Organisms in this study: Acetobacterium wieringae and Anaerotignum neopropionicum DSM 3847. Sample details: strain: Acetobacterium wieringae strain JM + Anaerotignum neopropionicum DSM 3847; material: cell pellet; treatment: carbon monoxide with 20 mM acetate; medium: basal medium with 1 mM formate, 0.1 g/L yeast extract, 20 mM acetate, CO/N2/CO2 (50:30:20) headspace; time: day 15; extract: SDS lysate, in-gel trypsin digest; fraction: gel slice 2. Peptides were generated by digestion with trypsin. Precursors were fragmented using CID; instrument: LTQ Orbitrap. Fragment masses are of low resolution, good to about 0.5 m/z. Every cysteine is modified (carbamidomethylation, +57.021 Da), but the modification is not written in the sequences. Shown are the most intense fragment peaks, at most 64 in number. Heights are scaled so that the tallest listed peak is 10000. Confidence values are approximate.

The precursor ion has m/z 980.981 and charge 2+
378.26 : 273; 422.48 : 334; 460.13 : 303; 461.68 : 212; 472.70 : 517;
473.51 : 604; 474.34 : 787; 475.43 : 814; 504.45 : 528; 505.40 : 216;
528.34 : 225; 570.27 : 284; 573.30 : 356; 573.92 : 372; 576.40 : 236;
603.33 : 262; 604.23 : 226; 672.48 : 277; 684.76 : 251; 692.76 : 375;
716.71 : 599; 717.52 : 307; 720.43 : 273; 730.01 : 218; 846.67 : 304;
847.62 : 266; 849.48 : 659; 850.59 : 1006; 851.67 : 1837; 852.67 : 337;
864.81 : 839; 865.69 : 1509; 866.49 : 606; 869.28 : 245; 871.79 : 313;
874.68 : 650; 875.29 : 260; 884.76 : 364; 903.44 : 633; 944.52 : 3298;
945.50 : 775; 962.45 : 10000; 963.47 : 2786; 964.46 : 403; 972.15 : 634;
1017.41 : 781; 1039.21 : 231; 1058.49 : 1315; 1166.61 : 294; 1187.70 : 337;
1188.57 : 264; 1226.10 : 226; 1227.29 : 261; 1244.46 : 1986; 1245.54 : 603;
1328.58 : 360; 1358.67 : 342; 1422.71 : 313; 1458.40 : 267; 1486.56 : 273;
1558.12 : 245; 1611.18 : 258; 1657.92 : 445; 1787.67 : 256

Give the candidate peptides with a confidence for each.
VLFDEIGENPDVETVER (confidence 99%)

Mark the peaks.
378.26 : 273 none; 422.48 : 334 none; 460.13 : 303 none; 461.68 : 212 none; 472.70 : 517 none;
473.51 : 604 none; 474.34 : 787 none; 475.43 : 814 b4; 504.45 : 528 y4; 505.40 : 216 y4 M+1;
528.34 : 225 none; 570.27 : 284 none; 573.30 : 356 none; 573.92 : 372 none; 576.40 : 236 a5;
603.33 : 262 none; 604.23 : 226 none; 672.48 : 277 none; 684.76 : 251 none; 692.76 : 375 none;
716.71 : 599 none; 717.52 : 307 none; 720.43 : 273 none; 730.01 : 218 none; 846.67 : 304 none;
847.62 : 266 none; 849.48 : 659 none; 850.59 : 1006 none; 851.67 : 1837 none; 852.67 : 337 none;
864.81 : 839 none; 865.69 : 1509 none; 866.49 : 606 none; 869.28 : 245 none; 871.79 : 313 none;
874.68 : 650 none; 875.29 : 260 none; 884.76 : 364 none; 903.44 : 633 b8; 944.52 : 3298 y8;
945.50 : 775 y8 M+1; 962.45 : 10000 none; 963.47 : 2786 none; 964.46 : 403 none; 972.15 : 634 precursor-H2O^2;
1017.41 : 781 b9; 1039.21 : 231 none; 1058.49 : 1315 y9; 1166.61 : 294 none; 1187.70 : 337 y10;
1188.57 : 264 y10 M+1; 1226.10 : 226 none; 1227.29 : 261 none; 1244.46 : 1986 y11; 1245.54 : 603 y11 M+1;
1328.58 : 360 b12; 1358.67 : 342 none; 1422.71 : 313 none; 1458.40 : 267 none; 1486.56 : 273 none;
1558.12 : 245 none; 1611.18 : 258 none; 1657.92 : 445 b15; 1787.67 : 256 none

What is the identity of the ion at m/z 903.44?
That peak, m/z 903.44, is b8: the first 8 residues (VLFDEIGE), charge 1+.

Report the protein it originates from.
Lactaldehyde reductase (fucO, A0A136WF12, Anaerotignum neopropionicum), residues 63 to 79.

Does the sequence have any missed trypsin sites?
None were missed.

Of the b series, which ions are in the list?
b4, b8, b9, b12 and b15.